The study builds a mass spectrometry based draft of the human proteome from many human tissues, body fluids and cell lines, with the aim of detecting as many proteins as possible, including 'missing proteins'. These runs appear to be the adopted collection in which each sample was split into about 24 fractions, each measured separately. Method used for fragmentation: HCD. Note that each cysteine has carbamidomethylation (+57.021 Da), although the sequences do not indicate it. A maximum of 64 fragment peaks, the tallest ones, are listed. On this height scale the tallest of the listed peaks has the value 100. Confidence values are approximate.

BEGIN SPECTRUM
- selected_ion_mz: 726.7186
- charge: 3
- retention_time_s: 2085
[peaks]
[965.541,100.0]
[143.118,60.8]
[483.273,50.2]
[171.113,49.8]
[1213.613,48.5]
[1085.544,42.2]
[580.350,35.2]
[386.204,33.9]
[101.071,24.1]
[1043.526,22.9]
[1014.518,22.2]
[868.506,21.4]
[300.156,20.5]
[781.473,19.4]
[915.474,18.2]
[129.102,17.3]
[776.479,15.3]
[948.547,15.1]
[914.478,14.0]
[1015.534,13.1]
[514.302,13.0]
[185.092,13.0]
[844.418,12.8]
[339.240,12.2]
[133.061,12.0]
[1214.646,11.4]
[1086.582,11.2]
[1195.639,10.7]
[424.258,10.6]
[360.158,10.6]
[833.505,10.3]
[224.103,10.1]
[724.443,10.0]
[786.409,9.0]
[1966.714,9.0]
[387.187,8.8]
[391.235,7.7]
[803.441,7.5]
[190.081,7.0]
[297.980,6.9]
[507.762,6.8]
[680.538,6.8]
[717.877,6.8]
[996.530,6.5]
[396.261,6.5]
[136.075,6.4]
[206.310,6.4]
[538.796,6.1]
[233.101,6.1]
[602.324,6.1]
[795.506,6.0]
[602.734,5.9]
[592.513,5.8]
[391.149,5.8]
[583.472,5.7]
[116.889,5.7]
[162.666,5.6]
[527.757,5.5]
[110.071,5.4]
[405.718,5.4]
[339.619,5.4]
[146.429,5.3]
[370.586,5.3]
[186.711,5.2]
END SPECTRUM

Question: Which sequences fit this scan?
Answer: AVESSKPLSN(deam)AQPSGPLKPVGN
How sure: 99%

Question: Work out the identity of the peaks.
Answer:
101.071  immonium Q
133.061  y1
143.118  a2
171.113  b2
185.092  internal PS
190.081  y2
300.156  b3
339.240  internal KPL
386.204  y4
387.187  b4
391.235  y8++
396.261  internal GPLK
483.273  y10++
507.762  b10++
514.302  y5
538.796  y11-NH3++
580.350  internal PSGPLK
602.324  b6
724.443  y7
965.541  y10
1014.518  b10
1085.544  b11
1213.613  b12

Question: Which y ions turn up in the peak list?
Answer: y1, y2, y4, y5, y7, y8 and y10.